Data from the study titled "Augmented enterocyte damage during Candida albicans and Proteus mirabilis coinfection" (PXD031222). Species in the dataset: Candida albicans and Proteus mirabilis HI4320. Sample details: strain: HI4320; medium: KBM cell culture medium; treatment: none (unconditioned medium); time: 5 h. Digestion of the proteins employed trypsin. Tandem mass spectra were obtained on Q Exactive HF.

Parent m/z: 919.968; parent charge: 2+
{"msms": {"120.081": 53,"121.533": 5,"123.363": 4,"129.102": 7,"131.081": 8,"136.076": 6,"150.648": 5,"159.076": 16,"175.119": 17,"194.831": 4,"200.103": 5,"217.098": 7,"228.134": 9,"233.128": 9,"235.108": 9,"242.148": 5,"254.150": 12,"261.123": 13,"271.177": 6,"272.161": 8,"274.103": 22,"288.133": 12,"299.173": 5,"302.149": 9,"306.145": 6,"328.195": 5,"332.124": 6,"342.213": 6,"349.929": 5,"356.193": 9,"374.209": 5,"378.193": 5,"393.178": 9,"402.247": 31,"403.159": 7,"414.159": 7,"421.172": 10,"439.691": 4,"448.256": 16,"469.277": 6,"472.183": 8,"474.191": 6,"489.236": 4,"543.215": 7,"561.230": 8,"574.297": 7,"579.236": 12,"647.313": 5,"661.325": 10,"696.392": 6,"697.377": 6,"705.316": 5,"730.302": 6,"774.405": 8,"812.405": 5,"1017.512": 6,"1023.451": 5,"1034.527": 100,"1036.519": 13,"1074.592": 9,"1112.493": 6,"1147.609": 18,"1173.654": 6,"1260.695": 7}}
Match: SADFSALLPYLSGDNIR
How sure: near certain, 99%
Other possibilities: -
Modifications: none
Elemental formula: C82H127N21O27
Theoretical neutral mass: 1837.9210 Da
Species: Proteus mirabilis
Annotated peaks:
1034.53: y9
120.08: imm(F)
402.25: y3
274.10: b3
1147.61: y10
175.12: y1
159.08: b2
261.12: PY internal
288.13: FSA-H2O internal
579.24: b6
254.15: SAL-H2O internal
661.33: y6
421.17: b4
235.11: FS internal
233.13: PY-CO internal
393.18: a4
228.13: NI internal
131.08: a2
272.16: SAL internal
561.23: b6-H2O
774.41: y7
403.16: b4-H2O
1260.70: y11
217.10: FS-H2O internal
574.30: y5
136.08: imm(Y)
271.18: y2-NH3
306.15: FSA internal
374.21: LPY internal
Probably mixed in: LGAAGVVVVGSGIQAIFGPK/2 at m/z 920.54, with b3 242.15, y4 448.26, b6 469.28, y11 1074.59